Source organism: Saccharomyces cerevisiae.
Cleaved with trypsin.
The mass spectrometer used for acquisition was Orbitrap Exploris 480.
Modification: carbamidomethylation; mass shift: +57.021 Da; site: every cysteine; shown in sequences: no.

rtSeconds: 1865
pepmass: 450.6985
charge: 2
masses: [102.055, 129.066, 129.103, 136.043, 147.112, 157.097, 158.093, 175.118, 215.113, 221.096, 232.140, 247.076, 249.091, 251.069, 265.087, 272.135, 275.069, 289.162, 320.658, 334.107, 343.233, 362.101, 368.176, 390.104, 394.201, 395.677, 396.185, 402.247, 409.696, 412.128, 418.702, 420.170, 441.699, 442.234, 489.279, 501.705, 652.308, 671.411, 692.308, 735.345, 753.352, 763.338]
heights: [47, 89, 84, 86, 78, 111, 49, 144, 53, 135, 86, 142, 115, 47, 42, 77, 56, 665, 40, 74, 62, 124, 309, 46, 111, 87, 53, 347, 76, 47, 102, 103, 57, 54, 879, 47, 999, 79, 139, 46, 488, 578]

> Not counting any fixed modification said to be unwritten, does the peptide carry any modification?
Yes. Modification entry: oxidation on M1 and dioxidation on M3.

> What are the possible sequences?
* M[+15.9949]TM[+31.9898]SLGGR - good

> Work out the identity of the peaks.
175.12 = y(1), 232.14 = y(2), 289.16 = y(3), 402.25 = y(4), 489.28 = y(5), 652.31 = y(6), 753.35 = y(7), 249.09 = b(2), 158.09 = y(1)-NH3, 215.11 = y(2)-NH3, 272.14 = y(3)-NH3, 735.35 = y(7)-H2O, 368.18 = y(7)-H2O++, 221.10 = a(2), 418.70 = precursor-CH4SO++, 441.70 = precursor-H2O++, 247.08 = int. TM[+31.9898]-H2O, 251.07 = int. M[+31.9898]S, 265.09 = int. TM[+31.9898]

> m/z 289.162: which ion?
The peak at m/z 289.162 is assigned to y(3), which represents the last 3 residues (GGR), charge 1+.

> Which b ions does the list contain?
b2.

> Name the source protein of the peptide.
Mitochondrial inner membrane m-AAA protease component YTA12 (YTA12, P40341), residues 665 to 672.